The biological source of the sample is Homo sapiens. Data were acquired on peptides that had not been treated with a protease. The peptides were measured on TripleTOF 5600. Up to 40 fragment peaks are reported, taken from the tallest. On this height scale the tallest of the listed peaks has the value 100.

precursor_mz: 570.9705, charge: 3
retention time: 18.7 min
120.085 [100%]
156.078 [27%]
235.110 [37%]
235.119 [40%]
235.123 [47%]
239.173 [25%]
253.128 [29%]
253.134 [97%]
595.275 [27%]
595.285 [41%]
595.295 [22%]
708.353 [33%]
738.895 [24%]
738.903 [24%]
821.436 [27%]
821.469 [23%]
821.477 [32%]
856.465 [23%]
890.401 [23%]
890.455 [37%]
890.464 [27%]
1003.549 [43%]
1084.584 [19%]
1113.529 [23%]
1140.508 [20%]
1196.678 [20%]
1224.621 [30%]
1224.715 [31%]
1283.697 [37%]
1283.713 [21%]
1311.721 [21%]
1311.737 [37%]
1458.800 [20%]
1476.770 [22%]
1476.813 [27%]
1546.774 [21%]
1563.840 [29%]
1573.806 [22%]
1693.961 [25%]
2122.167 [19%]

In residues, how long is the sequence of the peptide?
15 residues long.

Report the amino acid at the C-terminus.
That is histidine (H).

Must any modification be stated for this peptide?
No, none.

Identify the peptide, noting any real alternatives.
FSGQQRSVILDNLPH
How sure: 0.99

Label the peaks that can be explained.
[(120.085, "a1"), (156.078, "y1"), (235.110, "b2"), (235.119, "y2-H2O"), (253.128, "y2"), (595.285, "y5"), (708.353, "y6"), (738.903, "y13 2+"), (821.436, "y7"), (890.455, "b8"), (1003.549, "b9"), (1458.800, "b13"), (1476.813, "y13"), (1546.774, "y14-NH3"), (1563.840, "y14")]

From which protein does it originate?
Sortilin-related receptor (SORL1, Q92673), residues 948 to 962.

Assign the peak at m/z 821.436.
That peak, m/z 821.436, is y7: the last 7 residues (ILDNLPH), charge 1+.